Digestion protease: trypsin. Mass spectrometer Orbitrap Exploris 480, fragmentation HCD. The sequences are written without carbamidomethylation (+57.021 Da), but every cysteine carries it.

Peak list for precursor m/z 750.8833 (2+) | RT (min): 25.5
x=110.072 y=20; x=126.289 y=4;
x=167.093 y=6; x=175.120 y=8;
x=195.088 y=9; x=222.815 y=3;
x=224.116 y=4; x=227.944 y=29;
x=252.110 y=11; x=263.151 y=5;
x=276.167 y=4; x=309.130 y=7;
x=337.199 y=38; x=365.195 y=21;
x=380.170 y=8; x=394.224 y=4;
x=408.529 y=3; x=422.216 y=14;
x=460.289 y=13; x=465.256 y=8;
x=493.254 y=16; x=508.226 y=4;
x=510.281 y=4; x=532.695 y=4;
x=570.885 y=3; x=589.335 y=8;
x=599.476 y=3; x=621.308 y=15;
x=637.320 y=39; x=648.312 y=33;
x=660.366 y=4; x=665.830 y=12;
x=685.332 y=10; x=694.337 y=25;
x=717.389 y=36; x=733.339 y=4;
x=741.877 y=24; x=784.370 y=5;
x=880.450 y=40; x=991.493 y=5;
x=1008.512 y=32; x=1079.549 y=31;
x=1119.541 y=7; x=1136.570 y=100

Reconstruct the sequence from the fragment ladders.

For the precursor at m/z 750.8833 in charge state 2+, the neutral mass is 1499.752 Da.

y ions in order from the C-terminus, measured from water plus a proton (19.018):
y1 175.120: +156.102 = R
y2 276.167: +101.047 = T
y4 460.289: +184.122 = a gap that could be A + L/I
y5 589.335: +129.046 = E
y6 660.366: +71.031 = A
y7 717.389: +57.023 = G
y8 880.450: +163.061 = Y
y9 1008.512: +128.062 = Q
y10 1079.549: +71.037 = A
y11 1136.570: +57.021 = G
Gap between the last y ion and the whole peptide (MH+): 364.19 = an open gap

b series | from N-terminus | start H+ (1.007):
b? 365.195: +364.188 = an open gap
b? 422.216: +57.021 = G
b? 493.254: +71.038 = A
b? 621.308: +128.054 = Q
b? 784.370: +163.062 = Y

So far the sequence reads (364.188 Da)GAQYGAE(184.122 Da)TR, with masses in place of the unread parts.

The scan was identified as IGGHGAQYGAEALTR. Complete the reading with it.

364.188: IGGH, 364.186 by calculation
184.122: AL, 184.121 by calculation
Whole peptide: calculated 1499.748 Da, measured 1499.752.

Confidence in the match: almost certain, 99%
Identified fragments: 175.120 y1, 276.167 y2, 460.289 y4, 589.335 y5, 660.366 y6, 717.389 y7, 880.450 y8, 1008.512 y9, 1079.549 y10, 1136.570 y11, 637.320 y12(2+), 665.830 y13(2+), 694.337 y14(2+), 365.195 b4, 422.216 b5, 493.254 b6, 621.308 b7, 784.370 b8, 991.493 y9-17, 1119.541 y11-17, 685.332 y14-18(2+), 337.199 a4, 465.256 a6, 741.877 parent-18(2+), 167.093 int. GH-28, 195.088 int. GH, 252.110 int. GGH, 309.130 int. GGHG, 110.072 imm H